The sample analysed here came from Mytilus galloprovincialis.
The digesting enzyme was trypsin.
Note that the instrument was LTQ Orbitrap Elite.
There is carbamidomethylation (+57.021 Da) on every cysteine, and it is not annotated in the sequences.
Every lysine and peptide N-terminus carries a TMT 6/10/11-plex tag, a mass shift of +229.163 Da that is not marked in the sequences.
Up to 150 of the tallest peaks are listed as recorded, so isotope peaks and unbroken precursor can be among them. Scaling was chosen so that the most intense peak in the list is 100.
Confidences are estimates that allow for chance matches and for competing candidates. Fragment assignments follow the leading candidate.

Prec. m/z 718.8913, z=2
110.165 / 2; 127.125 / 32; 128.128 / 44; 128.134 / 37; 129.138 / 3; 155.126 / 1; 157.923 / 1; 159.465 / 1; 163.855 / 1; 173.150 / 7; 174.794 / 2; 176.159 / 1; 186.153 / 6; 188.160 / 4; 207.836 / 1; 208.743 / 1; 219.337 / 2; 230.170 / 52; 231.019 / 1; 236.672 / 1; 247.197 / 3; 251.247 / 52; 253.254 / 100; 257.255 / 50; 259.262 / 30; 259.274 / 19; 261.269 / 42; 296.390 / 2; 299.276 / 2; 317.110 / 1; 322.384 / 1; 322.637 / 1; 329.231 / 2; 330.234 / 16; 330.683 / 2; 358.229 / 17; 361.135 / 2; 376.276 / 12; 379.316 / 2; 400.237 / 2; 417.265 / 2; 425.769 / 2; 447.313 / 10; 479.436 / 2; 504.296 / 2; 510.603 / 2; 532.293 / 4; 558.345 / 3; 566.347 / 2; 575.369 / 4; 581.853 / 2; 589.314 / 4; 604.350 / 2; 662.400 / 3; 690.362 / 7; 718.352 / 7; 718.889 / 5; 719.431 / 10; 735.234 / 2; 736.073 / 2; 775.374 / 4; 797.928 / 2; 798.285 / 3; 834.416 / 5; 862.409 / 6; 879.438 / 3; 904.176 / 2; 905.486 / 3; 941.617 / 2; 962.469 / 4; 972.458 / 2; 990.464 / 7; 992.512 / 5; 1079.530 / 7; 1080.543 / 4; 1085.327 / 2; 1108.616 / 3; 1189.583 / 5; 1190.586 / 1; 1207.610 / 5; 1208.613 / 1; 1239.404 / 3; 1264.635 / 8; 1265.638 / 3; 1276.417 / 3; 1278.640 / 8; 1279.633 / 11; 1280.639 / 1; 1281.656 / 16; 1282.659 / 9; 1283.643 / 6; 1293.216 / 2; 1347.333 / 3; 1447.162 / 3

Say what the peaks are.
y1 (376.276), y2 (447.313), y3 (575.369), y4 (662.400), y7 (905.486), y8 (992.512), b1 (358.229), b3 (532.293), b4 (589.314), b6 (775.374), b7 (862.409), b8 (990.464), y3-NH3 (558.345), b8-H2O (972.458), a1 (330.234), a2 (417.265), a3 (504.296), a7 (834.416), a8 (962.469), precursor++ (718.889), whole tag (230.170), tag reporter (127.125), tag reporter (128.128), tag reporter (128.134), tag reporter (129.138)

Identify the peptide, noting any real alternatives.
QSSGEGSQAK
Confidence: 99%